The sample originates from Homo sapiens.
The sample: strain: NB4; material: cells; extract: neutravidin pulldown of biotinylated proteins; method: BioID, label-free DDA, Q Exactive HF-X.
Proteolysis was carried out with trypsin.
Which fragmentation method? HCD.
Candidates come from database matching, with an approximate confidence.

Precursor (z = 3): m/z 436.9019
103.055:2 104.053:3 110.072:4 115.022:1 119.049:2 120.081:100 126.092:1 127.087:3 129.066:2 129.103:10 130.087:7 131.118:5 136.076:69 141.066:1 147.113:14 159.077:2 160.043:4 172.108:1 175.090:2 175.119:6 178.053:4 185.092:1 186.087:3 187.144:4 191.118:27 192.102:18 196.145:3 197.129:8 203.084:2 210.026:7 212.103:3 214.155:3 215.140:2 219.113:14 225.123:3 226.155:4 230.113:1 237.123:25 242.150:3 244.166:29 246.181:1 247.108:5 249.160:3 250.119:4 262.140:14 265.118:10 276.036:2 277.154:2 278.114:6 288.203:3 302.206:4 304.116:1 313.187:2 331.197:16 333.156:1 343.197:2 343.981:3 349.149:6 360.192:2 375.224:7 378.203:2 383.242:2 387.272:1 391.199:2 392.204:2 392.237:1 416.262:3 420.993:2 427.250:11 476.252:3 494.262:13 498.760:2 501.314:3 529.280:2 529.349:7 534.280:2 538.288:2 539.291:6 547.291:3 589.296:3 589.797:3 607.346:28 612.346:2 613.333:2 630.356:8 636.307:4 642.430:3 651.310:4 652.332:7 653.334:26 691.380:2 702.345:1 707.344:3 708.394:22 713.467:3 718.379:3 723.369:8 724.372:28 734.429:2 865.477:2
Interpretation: LQAMMTHLHVK (very likely)
Chemical formula: C57H97N17O14S2
Calculated mass: 1307.6842 Da
Precursor error: -0.3 ppm
Cleavages seen: 7 of 10
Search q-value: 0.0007
Protein match: Forkhead box protein P1 (FOXP1, Q9H334)
Measured neutral mass: 1307.684 Da
Peak identities: 147.113 [y1]; 129.103 [y1-H2O]; 130.087 [y1-NH3]; 110.072 [imm H]; 589.797 [y10-NH3²⁺]; 214.155 [a2]; 242.150 [b2]; 225.123 [b2-NH3]; 104.053 [imm M]; 589.296 [y10-H2O²⁺]; 865.477 [y7]; 313.187 [b3]; 734.429 [y6]; 383.242 [y3]; 498.760 [y8²⁺]; 534.280 [y9²⁺]; 246.181 [y2]
Probable co-eluting peptide: FANYIDK, 2+, precursor 435.72. Ions: 219.113 [b2]; 262.140 [y2]; 333.156 [b3]; 375.224 [y3]; 538.288 [y4]; 652.332 [y5]; 723.369 [y6]